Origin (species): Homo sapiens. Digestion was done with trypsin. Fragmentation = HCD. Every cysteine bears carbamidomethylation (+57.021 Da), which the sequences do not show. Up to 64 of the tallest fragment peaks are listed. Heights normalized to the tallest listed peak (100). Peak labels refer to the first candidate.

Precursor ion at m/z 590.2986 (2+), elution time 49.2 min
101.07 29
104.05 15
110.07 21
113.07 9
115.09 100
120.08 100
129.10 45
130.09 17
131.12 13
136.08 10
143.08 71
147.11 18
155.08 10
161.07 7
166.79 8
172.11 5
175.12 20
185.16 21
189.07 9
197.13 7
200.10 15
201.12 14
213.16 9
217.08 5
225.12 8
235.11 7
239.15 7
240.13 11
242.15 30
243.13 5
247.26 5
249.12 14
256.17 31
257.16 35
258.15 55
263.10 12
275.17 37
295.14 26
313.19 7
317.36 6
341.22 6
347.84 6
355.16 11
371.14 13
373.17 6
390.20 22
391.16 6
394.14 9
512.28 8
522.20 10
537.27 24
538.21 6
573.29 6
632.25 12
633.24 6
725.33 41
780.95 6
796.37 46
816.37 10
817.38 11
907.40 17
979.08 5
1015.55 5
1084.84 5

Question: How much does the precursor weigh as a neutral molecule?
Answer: Mass (neutral) 1178.583 Da, computed as (m/z − 1.00728) × 2.

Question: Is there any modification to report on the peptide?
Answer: Yes. The peptide carries the following: carbamylation on the N-terminus.

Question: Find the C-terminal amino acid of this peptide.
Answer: The residue is lysine (K).

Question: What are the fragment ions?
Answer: 147.11 [y1], 275.17 [y2], 390.20 [y3], 537.27 [y4], 725.33 [y6], 796.37 [y7], 143.08 [b1], 256.17 [b2], 512.28 [b5], 129.10 [y1-18], 130.09 [y1-17], 257.16 [y2-18], 258.15 [y2-17], 373.17 [y3-17], 907.40 [y8-17], 115.09 [a1], 161.07 [internal GM-28], 172.11 [internal QA-28], 189.07 [internal GM], 200.10 [internal QA], 235.11 [internal FD-28], 242.15 [internal IQ], 263.10 [internal FD], 313.19 [internal IQA], 391.16 [internal FDQ], 394.14 [internal MFD], 522.20 [internal MFDQ], 101.07 [immonium Q], 104.05 [immonium M], 120.08 [immonium F]

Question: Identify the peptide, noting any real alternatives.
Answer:
  [Carbamyl]-VIQAGMFDQK 0.99